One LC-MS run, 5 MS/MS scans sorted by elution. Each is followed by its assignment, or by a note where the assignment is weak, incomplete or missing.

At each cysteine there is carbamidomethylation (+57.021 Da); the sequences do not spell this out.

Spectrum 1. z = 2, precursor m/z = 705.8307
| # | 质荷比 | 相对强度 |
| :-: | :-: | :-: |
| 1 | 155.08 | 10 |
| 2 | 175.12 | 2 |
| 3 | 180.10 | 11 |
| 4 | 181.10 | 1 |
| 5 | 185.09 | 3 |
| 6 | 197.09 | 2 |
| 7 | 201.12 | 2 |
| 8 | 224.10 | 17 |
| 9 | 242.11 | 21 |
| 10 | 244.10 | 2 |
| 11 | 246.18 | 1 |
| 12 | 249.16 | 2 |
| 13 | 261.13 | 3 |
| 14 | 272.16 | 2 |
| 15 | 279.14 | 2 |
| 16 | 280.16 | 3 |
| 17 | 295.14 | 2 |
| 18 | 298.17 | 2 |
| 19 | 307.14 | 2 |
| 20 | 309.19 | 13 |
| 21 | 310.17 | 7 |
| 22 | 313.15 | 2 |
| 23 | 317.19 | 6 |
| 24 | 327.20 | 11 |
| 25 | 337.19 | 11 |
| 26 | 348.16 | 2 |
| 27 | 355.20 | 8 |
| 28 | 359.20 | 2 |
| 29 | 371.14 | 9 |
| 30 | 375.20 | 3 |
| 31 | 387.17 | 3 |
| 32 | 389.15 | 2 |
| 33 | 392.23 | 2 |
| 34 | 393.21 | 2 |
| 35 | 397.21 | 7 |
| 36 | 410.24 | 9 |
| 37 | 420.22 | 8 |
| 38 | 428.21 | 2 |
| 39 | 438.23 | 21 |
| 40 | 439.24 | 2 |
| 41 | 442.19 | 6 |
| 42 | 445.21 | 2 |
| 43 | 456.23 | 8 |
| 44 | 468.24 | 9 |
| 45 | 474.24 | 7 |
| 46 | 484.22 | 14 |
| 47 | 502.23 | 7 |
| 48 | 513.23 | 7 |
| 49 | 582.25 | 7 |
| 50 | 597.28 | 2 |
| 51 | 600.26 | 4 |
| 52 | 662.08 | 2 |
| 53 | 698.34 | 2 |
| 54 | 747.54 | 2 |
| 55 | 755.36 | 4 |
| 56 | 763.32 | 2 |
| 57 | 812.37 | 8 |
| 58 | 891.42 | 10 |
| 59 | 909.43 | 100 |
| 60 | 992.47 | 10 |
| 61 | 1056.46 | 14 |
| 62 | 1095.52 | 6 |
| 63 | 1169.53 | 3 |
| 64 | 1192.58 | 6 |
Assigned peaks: 310.17 [y2 +YK], 397.21 [y3 +S], 468.24 [y4 +A], 597.28 [y5 +E], 698.34 [y6 +T], 755.36 [y7 +G], 812.37 [y8 +G], 909.43 [y9 +P], 1056.46 [y10 +M(+15.99)], 155.08 [b2 +GP], 242.11 [b3 +S], 355.20 [b4 +L], 502.23 [b5 +M(+15.99)], 891.42 [y9-H2O], 992.47 [y10-CH4SO], 1192.58 [y12-CH4SO], 224.10 [b3-H2O], 337.19 [b4-H2O], 438.23 [b5-CH4SO], 484.22 [b5-H2O], 327.20 [a4], 474.24 [a5], 185.09 [internal PS], 201.12 [internal SL], 261.13 [internal LM(+15.99)], 280.16 [internal PSL-H2O], 298.17 [internal PSL], 313.15 [internal PGGT], 348.16 [internal SLM(+15.99)], 442.19 [internal PGGTE], 445.21 [internal PSLM(+15.99)], 513.23 [internal PGGTEA]
Possible identities:
#1 GPSLM(+15.99)PGGTEASYK, confident
Explained intensity: 73% | Bond coverage: 11 of 13

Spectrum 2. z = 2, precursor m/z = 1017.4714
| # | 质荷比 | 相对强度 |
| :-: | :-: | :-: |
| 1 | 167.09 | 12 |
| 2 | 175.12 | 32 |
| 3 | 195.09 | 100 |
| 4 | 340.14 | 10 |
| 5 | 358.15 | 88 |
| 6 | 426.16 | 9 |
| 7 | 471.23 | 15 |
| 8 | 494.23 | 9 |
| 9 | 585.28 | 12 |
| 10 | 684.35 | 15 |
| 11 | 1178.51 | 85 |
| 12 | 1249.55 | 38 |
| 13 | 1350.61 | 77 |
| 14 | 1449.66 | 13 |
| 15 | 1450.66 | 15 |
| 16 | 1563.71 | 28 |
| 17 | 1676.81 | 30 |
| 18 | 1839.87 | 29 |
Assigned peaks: 175.12 [y1 +R], 1178.51 [y9], 1249.55 [y10 +A], 1449.66 [y12 +VT], 1563.71 [y13 +N], 1676.81 [y14 +L], 1839.87 [y15 +Y], 195.09 [b2 +GH], 358.15 [b3 +Y], 471.23 [b4 +L], 585.28 [b5 +N], 684.35 [b6 +V], 340.14 [b3-H2O], 167.09 [a2], 1450.66 [y12+i]
Possible identities:
#1 GHYLNVTAPTCEE(+14.02)MLER, unlikely
#2 GHYLNVTAPTCEEMLE(+14.02)R, unlikely
#3 GHYLNVTAPTCE(+14.02)EMLER, unlikely
Positional isomers that this scan does not fully resolve.

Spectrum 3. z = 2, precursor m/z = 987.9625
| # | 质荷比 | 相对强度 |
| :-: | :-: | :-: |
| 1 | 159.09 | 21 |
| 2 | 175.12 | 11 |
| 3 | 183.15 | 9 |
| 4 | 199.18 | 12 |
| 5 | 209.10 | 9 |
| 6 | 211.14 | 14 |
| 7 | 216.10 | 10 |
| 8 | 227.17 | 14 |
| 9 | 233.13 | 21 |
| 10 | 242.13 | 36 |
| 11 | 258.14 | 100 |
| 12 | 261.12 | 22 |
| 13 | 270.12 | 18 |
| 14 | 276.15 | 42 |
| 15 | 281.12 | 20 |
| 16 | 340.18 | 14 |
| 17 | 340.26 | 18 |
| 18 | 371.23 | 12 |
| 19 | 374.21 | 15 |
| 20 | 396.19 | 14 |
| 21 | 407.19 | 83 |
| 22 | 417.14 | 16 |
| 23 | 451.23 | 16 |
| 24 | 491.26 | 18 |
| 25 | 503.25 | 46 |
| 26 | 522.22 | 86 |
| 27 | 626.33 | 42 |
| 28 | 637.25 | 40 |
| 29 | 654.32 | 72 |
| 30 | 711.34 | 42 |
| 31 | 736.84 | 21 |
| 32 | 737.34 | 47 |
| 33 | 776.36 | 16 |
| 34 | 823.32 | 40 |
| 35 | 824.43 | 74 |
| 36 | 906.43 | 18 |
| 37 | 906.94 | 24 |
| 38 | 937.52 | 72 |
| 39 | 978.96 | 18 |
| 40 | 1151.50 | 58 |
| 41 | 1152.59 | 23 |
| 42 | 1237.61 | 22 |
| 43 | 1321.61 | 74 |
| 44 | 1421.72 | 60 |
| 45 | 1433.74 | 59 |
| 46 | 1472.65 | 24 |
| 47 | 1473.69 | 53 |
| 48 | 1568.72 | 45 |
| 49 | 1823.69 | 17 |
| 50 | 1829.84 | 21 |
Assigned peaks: -
Possible identities: unassigned

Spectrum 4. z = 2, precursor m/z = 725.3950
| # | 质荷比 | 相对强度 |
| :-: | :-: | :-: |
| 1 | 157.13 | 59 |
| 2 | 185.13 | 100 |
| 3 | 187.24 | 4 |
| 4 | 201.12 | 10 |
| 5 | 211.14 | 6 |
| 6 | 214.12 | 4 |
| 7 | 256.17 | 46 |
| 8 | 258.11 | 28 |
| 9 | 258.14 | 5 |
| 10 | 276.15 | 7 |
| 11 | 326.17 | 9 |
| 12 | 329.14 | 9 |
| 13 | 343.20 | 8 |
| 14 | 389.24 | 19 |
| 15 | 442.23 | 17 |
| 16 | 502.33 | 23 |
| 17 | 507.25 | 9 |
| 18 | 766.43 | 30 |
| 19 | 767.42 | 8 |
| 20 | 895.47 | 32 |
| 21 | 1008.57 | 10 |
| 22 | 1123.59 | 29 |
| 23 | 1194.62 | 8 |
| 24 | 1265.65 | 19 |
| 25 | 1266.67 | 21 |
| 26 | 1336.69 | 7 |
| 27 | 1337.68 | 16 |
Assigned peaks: -
Possible identities: no confident match

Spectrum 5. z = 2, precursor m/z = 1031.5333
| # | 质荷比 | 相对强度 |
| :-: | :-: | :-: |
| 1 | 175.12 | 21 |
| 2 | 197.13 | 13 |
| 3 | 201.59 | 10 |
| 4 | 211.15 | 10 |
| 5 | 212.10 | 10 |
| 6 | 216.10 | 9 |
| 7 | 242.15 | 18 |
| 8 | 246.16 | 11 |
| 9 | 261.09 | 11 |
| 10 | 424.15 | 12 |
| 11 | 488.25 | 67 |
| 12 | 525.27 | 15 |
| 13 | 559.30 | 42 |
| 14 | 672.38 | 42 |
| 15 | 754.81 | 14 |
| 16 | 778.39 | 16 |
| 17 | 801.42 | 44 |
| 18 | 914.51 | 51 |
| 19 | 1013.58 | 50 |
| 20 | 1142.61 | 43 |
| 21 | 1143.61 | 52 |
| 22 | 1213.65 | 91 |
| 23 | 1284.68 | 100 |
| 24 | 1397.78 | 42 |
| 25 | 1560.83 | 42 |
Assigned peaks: 175.12 [y1 +R], 246.16 [y2 +A], 488.25 [y5 +GNA], 559.30 [y6 +A], 672.38 [y7 +L], 801.42 [y8 +E], 914.51 [y9 +L], 1013.58 [y10 +V], 1142.61 [y11 +E], 1213.65 [y12 +A], 1284.68 [y13 +A], 1397.78 [y14 +L], 1560.83 [y15 +Y], 242.15 [b3 +AAV], 778.39 [b7], 261.09 [internal ME], 424.15 [internal MEY], 1143.61 [y11+i]
Possible identities:
#1 AAVMEYLAAEVLELAGNAAR, confident
Explained intensity: 90% | Bond coverage: 14 of 19

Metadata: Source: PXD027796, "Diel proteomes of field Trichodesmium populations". Field populations of the nitrogen-fixing cyanobacterium Trichodesmium were sampled over a diel cycle in the subtropical Atlantic to follow day-night oscillations of the proteome. Colonies were collected in biological triplicate at several time points, and the study asks how photosynthesis and nitrogen fixation can occur together during the day. Conditions of this sample: organism: Trichodesmium; material: colonies of mixed morphology; setting: open ocean surface, subtropical Atlantic; extract: SDS protein extract, tryptic digest. Proteolytic enzyme: trypsin. Measurements were performed with Q Exactive HF as the instrument.